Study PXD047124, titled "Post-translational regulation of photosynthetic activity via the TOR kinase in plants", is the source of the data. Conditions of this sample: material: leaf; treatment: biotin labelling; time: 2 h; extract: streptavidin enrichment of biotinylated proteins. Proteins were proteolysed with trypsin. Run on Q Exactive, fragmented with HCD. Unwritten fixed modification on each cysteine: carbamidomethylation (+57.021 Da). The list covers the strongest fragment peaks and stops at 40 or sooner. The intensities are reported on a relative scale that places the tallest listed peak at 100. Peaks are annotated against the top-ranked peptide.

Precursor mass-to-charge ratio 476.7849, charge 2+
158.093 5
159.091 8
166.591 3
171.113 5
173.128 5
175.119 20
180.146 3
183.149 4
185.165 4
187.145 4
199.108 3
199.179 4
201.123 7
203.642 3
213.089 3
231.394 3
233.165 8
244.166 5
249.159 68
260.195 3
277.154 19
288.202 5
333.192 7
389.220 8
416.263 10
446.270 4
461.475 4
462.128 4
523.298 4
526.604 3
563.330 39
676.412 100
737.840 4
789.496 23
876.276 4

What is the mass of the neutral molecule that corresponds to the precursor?
A neutral mass of 951.555 Da follows from (m/z − 1.00728) × 2.

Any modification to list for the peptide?
The answer is no.

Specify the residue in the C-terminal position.
Arginine, written R.

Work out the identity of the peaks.
mz,ion
676.412,y(5)
249.159,a(2)
563.330,y(4)
789.496,y(6)
175.119,y(1)
277.154,b(2)
416.263,y(3)
389.220,int LFQ
288.202,y(2)
158.093,y(1)-NH3

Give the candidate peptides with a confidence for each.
{"YLLFQLR": "99%"}